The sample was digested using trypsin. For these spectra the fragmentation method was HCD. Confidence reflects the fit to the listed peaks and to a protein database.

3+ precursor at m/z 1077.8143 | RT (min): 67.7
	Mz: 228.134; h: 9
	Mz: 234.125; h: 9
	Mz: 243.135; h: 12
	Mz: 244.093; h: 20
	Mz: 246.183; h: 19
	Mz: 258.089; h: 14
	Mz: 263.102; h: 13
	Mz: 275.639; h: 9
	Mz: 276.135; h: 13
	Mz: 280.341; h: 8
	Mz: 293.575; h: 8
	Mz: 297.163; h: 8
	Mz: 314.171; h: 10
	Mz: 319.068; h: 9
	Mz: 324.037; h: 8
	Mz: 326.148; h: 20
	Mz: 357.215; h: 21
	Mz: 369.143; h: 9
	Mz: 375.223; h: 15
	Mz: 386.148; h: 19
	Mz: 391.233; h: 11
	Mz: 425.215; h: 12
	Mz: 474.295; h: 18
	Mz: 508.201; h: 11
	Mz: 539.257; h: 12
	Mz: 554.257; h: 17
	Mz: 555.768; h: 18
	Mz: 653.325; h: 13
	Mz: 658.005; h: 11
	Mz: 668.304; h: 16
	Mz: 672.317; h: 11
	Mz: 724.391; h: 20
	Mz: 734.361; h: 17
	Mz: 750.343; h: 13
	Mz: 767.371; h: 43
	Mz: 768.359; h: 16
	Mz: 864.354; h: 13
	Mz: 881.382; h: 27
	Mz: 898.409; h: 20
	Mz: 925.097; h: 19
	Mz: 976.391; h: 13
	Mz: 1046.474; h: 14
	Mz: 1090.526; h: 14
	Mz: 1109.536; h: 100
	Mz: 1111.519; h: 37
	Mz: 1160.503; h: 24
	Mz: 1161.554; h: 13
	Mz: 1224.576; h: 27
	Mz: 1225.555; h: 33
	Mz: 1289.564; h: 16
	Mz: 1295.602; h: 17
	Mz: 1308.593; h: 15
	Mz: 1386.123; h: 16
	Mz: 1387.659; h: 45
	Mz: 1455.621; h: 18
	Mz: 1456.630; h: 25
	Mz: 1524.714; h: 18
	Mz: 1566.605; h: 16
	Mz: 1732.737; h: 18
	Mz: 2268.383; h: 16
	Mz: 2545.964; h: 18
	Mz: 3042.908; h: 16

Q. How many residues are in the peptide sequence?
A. It has 28 residues.

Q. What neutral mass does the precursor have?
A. 3230.421 Da, from (m/z − 1.00728) × 3.

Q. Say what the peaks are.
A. 246.183 y2, 375.223 y3, 474.295 y4, 724.391 y6, 1109.536 y9, 1224.576 y10, 1295.602 y11, 1455.621 y12, 326.148 b4, 539.257 b6, 668.304 b7, 767.371 b8, 898.409 b9, 1160.503 b11, 357.215 y3-H2O, 750.343 b8-NH3, 881.382 b9-NH3, 228.134 int(QV), 244.093 int(DQ), 263.102 int(FD), 276.135 int(FQ), 386.148 int(PC(+57.02)Q), 425.215 int(PGGNV), 554.257 int(PGGNVE), 1456.630 y12 isotope

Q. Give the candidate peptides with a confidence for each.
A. NPGGNVEVMFDQVNFQC(+57.02)ADPC(+57.02)QSYVEVK
Match confidence: very high

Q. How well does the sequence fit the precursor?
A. From the calculated m/z, 1077.8108, an error of +3.2 ppm follows.

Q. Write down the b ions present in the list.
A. b4, b6, b7, b8, b9 and b11.

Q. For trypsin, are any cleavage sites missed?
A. Missed cleavages: none.

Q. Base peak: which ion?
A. m/z: 1109.536 | Ion: y9 | Description: the last 9 residues (PCQSYVEVK), charge 1+